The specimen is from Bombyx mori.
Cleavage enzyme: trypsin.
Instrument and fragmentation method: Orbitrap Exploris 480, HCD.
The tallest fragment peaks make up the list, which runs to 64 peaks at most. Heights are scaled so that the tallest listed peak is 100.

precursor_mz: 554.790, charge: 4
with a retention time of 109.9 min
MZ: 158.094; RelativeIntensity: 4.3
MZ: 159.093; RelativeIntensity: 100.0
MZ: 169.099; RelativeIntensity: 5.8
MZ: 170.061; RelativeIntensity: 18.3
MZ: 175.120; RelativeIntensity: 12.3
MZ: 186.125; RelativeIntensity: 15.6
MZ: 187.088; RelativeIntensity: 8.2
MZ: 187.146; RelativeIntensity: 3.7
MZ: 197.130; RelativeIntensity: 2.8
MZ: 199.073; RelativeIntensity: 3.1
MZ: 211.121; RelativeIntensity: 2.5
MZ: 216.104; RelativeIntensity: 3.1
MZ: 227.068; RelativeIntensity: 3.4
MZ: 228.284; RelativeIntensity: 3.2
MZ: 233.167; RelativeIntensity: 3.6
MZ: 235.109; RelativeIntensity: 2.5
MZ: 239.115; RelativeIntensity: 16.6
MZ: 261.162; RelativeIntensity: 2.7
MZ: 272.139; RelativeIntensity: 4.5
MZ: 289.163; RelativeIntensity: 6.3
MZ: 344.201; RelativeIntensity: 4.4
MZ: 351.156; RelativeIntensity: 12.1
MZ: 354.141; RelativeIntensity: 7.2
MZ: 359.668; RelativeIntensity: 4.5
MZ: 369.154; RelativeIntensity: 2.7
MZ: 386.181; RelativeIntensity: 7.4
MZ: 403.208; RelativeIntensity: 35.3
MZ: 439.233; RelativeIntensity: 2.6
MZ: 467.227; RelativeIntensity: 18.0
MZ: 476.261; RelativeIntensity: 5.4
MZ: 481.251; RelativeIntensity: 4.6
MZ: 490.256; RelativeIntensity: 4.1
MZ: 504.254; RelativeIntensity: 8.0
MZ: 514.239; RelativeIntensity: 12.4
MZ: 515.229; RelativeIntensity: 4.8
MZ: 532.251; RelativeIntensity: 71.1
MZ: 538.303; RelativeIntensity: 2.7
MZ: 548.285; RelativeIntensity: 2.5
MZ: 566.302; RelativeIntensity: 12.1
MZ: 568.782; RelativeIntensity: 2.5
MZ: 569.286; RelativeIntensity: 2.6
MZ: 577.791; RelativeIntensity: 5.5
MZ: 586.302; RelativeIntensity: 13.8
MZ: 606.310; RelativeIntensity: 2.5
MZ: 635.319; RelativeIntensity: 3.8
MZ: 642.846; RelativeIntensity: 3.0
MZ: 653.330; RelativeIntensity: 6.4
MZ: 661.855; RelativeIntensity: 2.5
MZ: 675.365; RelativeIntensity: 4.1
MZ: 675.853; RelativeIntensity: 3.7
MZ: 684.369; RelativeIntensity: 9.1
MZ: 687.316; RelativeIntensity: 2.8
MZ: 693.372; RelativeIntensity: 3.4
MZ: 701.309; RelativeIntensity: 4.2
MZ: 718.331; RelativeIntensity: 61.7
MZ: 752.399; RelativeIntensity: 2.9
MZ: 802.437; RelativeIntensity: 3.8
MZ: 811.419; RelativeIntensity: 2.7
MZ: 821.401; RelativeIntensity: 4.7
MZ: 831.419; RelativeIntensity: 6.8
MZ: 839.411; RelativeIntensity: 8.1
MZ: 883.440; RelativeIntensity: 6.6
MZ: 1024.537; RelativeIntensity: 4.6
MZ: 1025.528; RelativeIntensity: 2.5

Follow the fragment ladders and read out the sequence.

Charge 4+ and m/z 554.790 put the neutral mass of the precursor at 2215.131 Da.

y-ion ladder, read starting at the C-terminus, from H2O plus a proton (19.018):
y1 175.120: +156.102 = R
y2 289.163: +114.043 = N
y3 403.208: +114.045 = N
y4 532.251: +129.043 = E
y5 718.331: +186.080 = W
y6 831.419: +113.088 = L/I
What is left from the last y ion to MH+: 1384.72 = an unresolved gap

b ladder as read from the N-terminus, with a proton (1.007) as the base:
b2 239.115: +238.108 = perhaps H + T (order unknown)
b3 354.141: +115.026 = D
b4 467.227: +113.086 = L/I
b5 566.302: +99.075 = V
b6 653.330: +87.028 = S
b7 839.411: +186.081 = W
b8 1024.537: +185.126 = K(+57.02)

From b 1024.537, y 831.419 and the neutral mass: 361.19 = an unresolved gap

So far the sequence reads (238.108 Da)DLVSWK[+57.0215](361.19 Da)LWENNR, with masses in place of the unread parts. Read L as L or I.

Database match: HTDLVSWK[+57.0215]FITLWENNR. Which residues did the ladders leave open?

The gap of 238.108 is HT, calculated 238.107.
The gap of 361.19 is FIT, calculated 361.200.
The peptide's calculated mass is 2215.117 Da.

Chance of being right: 0.90
Ion assignments: 158.094 is y1-NH3, 159.093 is W immonium, 175.120 is y1, 211.121 is a2, 233.167 is int. FI-CO, 239.115 is b2, 261.162 is int. FI, 272.139 is y2-NH3, 289.163 is y2, 351.156 is y5-NH3(2+), 354.141 is b3, 359.668 is y5(2+), 386.181 is y3-NH3, 403.208 is y3, 439.233 is a4, 467.227 is b4, 504.254 is b8-NH3(2+), 514.239 is y4-H2O, 515.229 is y4-NH3, 532.251 is y4, 538.303 is a5, 548.285 is b5-H2O, 566.302 is b5, 577.791 is b9-NH3(2+), 586.302 is b9(2+), 606.310 is int. SWK[+57.0215]F, 635.319 is b6-H2O, 642.846 is b10(2+), 653.330 is b6, 684.369 is b11-H2O(2+), 693.372 is b11(2+), 701.309 is y5-NH3, 718.331 is y5, 811.419 is a7, 821.401 is b7-H2O, 831.419 is y6, 839.411 is b7, 1024.537 is b8